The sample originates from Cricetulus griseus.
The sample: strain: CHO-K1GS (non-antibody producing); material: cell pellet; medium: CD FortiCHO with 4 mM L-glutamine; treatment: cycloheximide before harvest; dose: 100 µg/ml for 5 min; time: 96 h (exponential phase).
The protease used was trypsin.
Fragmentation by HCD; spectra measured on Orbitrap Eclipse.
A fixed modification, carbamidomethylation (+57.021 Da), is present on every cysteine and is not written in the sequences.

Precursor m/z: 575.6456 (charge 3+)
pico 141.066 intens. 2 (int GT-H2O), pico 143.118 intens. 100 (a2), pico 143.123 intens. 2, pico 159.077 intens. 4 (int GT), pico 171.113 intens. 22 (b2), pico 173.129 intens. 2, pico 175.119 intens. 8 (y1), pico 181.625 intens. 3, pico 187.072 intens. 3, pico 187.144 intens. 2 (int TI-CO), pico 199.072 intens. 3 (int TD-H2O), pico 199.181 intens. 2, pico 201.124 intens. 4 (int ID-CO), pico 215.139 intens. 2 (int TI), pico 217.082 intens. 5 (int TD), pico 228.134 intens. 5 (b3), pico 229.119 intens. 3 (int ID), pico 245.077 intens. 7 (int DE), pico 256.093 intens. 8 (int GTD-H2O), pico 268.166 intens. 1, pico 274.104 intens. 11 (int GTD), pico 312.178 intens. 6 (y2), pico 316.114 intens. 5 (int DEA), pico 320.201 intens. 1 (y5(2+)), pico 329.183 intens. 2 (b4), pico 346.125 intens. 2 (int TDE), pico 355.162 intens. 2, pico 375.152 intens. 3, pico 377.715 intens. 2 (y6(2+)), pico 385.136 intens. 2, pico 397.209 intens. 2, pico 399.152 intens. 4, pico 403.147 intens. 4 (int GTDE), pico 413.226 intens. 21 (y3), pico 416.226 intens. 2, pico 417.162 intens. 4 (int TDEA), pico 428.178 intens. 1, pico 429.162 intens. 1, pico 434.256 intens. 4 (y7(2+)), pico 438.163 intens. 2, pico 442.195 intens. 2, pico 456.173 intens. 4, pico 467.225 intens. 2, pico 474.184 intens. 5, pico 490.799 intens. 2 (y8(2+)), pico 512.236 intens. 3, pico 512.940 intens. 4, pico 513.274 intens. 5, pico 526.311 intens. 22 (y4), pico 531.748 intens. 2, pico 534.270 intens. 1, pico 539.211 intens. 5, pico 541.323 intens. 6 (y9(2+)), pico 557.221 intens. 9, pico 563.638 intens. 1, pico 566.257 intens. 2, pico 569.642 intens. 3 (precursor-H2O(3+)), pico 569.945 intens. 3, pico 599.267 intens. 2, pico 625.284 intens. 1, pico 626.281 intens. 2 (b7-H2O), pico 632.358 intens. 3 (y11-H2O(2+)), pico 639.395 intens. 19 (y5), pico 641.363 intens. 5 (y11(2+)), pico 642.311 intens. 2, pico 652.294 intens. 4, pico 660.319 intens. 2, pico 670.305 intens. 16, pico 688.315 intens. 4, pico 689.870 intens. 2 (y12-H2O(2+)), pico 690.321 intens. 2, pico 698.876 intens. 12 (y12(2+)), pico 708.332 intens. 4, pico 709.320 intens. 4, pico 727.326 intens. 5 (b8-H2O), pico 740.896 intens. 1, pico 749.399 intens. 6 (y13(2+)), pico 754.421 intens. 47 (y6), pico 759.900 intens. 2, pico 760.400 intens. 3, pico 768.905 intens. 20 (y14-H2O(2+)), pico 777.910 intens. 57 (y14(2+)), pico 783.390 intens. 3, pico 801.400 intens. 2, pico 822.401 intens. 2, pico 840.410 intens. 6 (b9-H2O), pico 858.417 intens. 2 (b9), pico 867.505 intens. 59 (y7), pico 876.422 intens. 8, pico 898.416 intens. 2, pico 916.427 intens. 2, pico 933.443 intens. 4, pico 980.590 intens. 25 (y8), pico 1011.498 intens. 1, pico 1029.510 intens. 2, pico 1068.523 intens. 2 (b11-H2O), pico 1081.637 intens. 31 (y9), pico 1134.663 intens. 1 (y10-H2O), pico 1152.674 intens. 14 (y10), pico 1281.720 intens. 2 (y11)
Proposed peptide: GIGTDEATIIDIITHR, probability 0.99
Chemical formula: C74H125N21O26; Calculated monoisotopic mass: 1723.9105 Da; Mass error: +2.6 ppm; Intensity explained: 79%; Backbone bonds with an ion: 14 of 15; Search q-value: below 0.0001; Observed mass: 1723.915 Da; Stretches of unproven order: G1-I2